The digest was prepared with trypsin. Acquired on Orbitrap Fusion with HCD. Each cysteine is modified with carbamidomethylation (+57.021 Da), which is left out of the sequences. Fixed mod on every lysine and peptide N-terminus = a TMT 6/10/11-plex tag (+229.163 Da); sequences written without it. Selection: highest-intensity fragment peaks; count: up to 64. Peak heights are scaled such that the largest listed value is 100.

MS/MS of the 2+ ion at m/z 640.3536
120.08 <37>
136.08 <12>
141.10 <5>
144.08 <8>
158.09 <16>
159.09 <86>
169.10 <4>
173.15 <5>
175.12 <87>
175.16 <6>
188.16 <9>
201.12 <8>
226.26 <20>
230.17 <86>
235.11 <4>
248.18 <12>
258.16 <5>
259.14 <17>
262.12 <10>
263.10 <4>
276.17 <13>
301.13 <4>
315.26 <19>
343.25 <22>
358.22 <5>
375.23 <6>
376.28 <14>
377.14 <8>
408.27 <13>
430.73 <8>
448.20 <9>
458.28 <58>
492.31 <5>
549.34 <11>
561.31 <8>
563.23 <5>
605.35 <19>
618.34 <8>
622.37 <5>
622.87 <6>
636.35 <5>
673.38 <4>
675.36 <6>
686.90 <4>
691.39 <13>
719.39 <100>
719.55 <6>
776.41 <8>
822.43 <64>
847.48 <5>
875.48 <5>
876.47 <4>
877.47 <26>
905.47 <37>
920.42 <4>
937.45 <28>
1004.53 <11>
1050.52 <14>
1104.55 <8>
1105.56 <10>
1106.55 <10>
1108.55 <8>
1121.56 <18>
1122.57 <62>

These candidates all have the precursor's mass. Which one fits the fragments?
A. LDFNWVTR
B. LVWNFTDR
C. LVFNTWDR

Chosen: A (LDFNWVTR).

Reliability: 0.99
Assigned peaks: 120.08 = F immonium; 158.09 = y1-NH3; 159.09 = W immonium; 175.12 = y1; 201.12 = internal VT; 230.17 = whole tag; 235.11 = internal DF-CO; 259.14 = y2-NH3; 262.12 = internal FN; 263.10 = internal DF; 276.17 = y2; 301.13 = internal NW; 315.26 = a1; 343.25 = b1; 375.23 = y3; 377.14 = internal DFN; 448.20 = internal FNW; 458.28 = b2; 561.31 = y4; 563.23 = internal DFNW; 605.35 = b3; 675.36 = y5; 691.39 = a4; 719.39 = b4; 822.43 = y6; 877.47 = a5; 905.47 = b5; 920.42 = y7-NH3; 937.45 = y7; 1004.53 = b6